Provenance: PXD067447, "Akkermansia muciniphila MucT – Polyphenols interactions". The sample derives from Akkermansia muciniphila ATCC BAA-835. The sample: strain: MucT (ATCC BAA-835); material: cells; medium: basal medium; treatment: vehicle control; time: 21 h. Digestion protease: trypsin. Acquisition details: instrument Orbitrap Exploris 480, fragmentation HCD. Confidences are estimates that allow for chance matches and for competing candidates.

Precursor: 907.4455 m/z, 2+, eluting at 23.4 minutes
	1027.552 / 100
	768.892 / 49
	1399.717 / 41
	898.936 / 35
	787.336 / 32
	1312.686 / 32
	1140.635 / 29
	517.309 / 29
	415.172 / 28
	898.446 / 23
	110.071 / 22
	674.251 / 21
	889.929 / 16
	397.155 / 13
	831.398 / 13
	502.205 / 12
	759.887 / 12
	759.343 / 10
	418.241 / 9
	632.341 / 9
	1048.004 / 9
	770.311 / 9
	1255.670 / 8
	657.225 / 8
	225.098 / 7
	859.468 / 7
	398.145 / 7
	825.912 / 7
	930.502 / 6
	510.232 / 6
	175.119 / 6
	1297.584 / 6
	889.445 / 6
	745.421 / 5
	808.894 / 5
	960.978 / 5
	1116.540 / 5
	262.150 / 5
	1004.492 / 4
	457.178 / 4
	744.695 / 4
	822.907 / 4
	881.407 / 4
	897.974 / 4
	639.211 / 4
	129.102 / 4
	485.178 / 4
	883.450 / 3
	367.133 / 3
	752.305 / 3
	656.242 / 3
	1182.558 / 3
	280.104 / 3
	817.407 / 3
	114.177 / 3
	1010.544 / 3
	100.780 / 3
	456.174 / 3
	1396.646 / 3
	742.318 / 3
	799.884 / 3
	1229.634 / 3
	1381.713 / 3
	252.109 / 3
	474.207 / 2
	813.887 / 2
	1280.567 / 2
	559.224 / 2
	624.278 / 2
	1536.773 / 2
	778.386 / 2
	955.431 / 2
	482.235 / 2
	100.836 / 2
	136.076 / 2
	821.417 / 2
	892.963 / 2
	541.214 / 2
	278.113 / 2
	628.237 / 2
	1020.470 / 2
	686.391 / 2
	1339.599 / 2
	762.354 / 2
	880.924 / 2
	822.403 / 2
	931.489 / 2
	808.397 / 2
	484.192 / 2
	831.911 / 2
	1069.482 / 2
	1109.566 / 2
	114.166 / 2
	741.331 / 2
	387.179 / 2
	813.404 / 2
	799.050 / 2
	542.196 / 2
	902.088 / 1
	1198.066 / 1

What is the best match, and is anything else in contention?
{"YNHSGDLPANIDVGVSR": "almost certain, 99%"}

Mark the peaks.
110.071  H immonium
136.076  Y immonium
175.119  y1
225.098  internal HS
252.109  internal NH
262.150  y2
278.113  b2
387.179  a3
398.145  b3-NH3
415.172  b3
418.241  y4
474.207  a4
484.192  b4-H2O
485.178  b4-NH3
502.205  b4
517.309  y5
541.214  b5-H2O
542.196  b5-NH3
559.224  b5
632.341  y6
656.242  b6-H2O
657.225  b6-NH3
674.251  b6
745.421  y7
759.343  a7
759.887  y15-H2O 2+
768.892  y15 2+
770.311  b7-NH3
787.336  b7
817.407  y16-NH3 2+
825.912  y16 2+
859.468  y8
898.446  parent-H2O 2+
898.936  parent-NH3 2+
930.502  y9
955.431  b9
1027.552  y10
1140.635  y11
1182.558  b11
1255.670  y12
1280.567  b12-NH3
1297.584  b12
1312.686  y13
1381.713  y14-H2O
1396.646  b13
1399.717  y14
1536.773  y15

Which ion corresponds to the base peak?
m/z 1027.552 is identified as y10, representing the last 10 residues (PANIDVGVSR), charge 1+.

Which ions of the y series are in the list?
y1, y2, y4, y5, y6, y7, y8, y9, y10, y11, y12, y13, y14, y15 and y16.